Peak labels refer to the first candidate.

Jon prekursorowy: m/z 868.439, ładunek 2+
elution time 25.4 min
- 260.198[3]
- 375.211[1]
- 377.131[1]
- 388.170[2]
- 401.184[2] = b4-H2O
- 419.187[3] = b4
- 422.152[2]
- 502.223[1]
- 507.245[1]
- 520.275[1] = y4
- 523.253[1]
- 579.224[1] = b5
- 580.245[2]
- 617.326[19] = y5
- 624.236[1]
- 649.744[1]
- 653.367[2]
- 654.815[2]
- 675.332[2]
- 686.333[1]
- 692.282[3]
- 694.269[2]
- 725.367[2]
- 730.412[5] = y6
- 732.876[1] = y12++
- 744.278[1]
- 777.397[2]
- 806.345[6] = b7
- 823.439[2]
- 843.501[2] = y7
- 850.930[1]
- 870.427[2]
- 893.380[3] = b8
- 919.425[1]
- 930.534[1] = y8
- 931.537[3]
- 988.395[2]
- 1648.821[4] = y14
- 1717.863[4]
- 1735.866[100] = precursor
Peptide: SPSFC(+57.02)NLSILPELMK
Reliability: secure, 99%
Mods: carbamidomethylation on C5; Calculated mass: 1734.8685 Da; Explained intensity: 75%; Backbone bonds with an ion: 9 of 14; Order taken from the database: P2-S3, N6-L7, E12-K15

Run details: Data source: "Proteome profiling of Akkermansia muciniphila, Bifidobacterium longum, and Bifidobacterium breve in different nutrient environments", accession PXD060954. Sampled organism(s): Akkermansia muciniphila ATCC BAA-835. Conditions of this sample: strain: ATCC BAA-835; treatment: monoculture; medium: BHI base medium; material: cell pellet; time: 24 h. Peptides were generated by digestion with trypsin. The data come from timsTOF Pro.